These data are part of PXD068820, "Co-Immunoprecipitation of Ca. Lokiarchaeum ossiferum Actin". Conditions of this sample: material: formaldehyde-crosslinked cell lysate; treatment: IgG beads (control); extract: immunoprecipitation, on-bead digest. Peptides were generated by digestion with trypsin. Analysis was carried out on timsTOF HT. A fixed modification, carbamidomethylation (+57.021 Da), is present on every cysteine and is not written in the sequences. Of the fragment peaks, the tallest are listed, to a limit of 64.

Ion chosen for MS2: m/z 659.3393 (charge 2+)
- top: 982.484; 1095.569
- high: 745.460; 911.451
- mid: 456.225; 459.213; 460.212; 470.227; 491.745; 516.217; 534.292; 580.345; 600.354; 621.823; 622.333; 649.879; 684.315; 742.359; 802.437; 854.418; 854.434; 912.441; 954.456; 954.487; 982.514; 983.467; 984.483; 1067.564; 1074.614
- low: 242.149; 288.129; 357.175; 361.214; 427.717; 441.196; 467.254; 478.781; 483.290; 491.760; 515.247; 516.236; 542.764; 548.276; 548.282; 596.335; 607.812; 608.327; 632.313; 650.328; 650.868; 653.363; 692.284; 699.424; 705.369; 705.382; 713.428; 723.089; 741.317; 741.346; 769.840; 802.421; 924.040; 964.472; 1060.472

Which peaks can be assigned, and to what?
705.382	y8
802.437	y9 +P
516.236	b4
684.315	b6 +PA
741.346	b7 +G
854.418	b8 +L
427.717	b8 2+
911.451	b9 +G
456.225	b9 2+
982.484	b10 +A
491.745	b10 2+
1095.569	b11 +L
548.282	b11 2+
621.823	b12 2+ +F
964.472	b10-H2O
954.487	a10
650.328	prec-H2O 2+
242.149	internal AGL

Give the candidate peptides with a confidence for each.
KEEEPAGLGALFG, 99%

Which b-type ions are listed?
b4, b6, b7, b8, b9, b10, b11 and b12.